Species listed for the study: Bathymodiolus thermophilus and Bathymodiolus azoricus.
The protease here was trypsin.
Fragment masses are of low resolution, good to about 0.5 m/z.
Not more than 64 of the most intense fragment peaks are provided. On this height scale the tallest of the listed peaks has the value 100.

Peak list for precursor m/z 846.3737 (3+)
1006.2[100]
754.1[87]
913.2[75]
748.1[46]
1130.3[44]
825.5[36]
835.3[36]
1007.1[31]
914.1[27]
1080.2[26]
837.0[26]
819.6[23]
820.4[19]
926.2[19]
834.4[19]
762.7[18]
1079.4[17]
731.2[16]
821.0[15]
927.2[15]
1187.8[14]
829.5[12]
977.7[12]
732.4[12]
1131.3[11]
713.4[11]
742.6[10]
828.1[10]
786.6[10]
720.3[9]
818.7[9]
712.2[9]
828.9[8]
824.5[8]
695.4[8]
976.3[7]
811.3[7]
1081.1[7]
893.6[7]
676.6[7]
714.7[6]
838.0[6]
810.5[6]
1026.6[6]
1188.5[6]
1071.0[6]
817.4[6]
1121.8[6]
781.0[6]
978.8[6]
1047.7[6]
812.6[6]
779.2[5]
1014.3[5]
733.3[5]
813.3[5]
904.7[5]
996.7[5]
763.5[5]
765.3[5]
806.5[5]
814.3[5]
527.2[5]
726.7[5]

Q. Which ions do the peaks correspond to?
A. y8 (893.6), y12 2+ (676.6), y13 2+ +A (712.2), y14 2+ +T (762.7), y15 2+ +D (820.4), y16 2+ +W (913.2), y17 2+ +E (977.7), y18 2+ +G (1006.2), y19 2+ +M(ox) (1079.4), y19 3+ (720.3), y20 2+ +T (1130.3), b4 (527.2), b6 +GE (713.4), b8 +WD (1014.3), b13 2+ (765.3)

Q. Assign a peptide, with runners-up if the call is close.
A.
#1 YDTM(ox)GEWDTATQNDGTFKDVVK: 0.99

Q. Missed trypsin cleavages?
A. 1 missed: after K18.

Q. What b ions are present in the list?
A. b4, b6, b8 and b13.

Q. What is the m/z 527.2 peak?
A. m/z: 527.2 | Ion: b4 | Description: the first 4 residues (YDTM), charge 1+

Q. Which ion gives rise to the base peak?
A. m/z 1006.2 is labelled y18 2+, which refers to the last 18 residues (GEWDTATQNDGTFKDVVK), charge 2+.